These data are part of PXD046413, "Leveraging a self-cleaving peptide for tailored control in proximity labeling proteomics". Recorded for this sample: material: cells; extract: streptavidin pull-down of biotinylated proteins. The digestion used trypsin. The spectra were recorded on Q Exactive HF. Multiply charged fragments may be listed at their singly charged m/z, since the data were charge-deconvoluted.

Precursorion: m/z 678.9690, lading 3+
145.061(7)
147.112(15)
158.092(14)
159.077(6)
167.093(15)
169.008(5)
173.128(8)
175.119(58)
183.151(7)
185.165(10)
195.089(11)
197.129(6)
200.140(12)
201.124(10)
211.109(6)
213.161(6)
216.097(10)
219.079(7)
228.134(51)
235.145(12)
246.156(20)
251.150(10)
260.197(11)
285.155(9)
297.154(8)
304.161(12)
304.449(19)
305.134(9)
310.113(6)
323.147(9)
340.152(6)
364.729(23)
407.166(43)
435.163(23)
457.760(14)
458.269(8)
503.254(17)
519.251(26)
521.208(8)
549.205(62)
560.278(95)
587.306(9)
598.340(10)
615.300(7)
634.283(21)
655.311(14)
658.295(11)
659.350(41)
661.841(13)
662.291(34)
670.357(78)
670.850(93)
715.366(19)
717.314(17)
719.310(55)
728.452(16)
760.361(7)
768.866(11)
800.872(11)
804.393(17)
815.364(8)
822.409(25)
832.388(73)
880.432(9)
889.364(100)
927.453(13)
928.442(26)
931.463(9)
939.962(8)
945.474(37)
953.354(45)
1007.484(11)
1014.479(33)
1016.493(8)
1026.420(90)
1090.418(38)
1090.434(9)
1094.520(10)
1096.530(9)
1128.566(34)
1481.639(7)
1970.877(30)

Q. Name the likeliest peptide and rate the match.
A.
  (pyro)-QEGHNLGLLHGDM(ox)DQSER (prob. 0.99)

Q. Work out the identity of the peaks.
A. 158.092 (y_1-NH3), 175.119 (y_1), 285.155 (internal-NLG), 304.161 (y_2), 310.113 (internal-HGD), 407.166 (a_4), 435.163 (b_4), 519.251 (y_4), 521.208 (a_5), 549.205 (b_5), 634.283 (y_5), 662.291 (b_6), 717.314 (y_6-CH4SO), 719.310 (b_7), 800.872 (y_14²⁺), 815.364 (b_8-NH3), 832.388 (b_8), 889.364 (y_8-CH4SO), 928.442 (b_9-NH3), 945.474 (b_9), 953.354 (y_8), 1026.420 (y_9-CH4SO), 1090.418 (y_9)

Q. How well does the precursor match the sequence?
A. The computed m/z is 678.9693; the error is therefore -0.5 ppm.